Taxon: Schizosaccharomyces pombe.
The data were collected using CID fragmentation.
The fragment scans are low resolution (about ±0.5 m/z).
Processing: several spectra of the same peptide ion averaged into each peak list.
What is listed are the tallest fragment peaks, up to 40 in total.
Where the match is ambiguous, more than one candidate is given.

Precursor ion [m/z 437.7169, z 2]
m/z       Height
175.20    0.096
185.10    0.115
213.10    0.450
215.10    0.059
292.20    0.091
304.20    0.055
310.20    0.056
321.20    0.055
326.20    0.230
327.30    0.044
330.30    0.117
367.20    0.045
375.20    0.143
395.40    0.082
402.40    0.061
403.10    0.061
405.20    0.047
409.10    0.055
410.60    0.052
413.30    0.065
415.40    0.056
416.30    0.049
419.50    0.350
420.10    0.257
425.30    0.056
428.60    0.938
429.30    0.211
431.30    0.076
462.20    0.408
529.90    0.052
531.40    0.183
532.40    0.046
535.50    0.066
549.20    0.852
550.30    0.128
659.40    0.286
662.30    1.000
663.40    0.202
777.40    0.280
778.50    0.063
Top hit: PDLSSAER
Estimated confidence: almost certain, 99%
PTMs: none
Matched intensity: 67%
Residues whose order the peaks leave open: none
Peak labels:
- 175.20: y1
- 304.20: y2
- 375.20: y3
- 462.20: y4
- 549.20: y5
- 662.30: y6
- 777.40: y7
- 213.10: b2
- 326.20: b3
- 413.30: b4
- 185.10: a2
- 428.60: parent-18^2
- 550.30: y5 13C
- 663.40: y6 13C
- 778.50: y7 13C